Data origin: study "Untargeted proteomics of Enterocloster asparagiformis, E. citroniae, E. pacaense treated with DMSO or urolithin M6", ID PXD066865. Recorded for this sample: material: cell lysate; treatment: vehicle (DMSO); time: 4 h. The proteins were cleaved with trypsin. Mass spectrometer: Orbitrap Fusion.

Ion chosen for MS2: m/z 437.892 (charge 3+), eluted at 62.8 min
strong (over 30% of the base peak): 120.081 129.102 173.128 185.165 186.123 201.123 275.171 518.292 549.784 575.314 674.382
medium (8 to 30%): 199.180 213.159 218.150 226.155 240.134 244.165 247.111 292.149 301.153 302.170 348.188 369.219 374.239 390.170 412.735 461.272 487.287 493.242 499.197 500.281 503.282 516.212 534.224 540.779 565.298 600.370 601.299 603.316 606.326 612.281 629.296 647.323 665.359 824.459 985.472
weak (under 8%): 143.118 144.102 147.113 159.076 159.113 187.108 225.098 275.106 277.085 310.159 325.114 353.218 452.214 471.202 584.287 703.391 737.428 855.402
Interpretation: EKM[Oxidation]ELFGSVGKA
Assignment confidence: high
Modifications: oxidation on M3
Chemical formula: C57H94N14O19S
Calculated mass: 1310.6540 Da
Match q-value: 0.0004
Measured neutral mass: 1310.654 Da
Residues whose order the peaks leave open: E1-E4, K11-A12
Peak labels: 120.081 -> imm. F, 518.292 -> y(6), 275.171 -> y(3), 201.123 -> y(2)-NH3, 461.272 -> y(5), 629.296 -> b(5)-H2O, 516.212 -> b(4)-H2O, 374.239 -> y(4), 665.359 -> y(7), 218.150 -> y(2), 500.281 -> y(6)-H2O, 240.134 -> b(2)-H2O, 534.224 -> b(4), 390.170 -> int M[Oxidation]EL, 301.153 -> int GSVG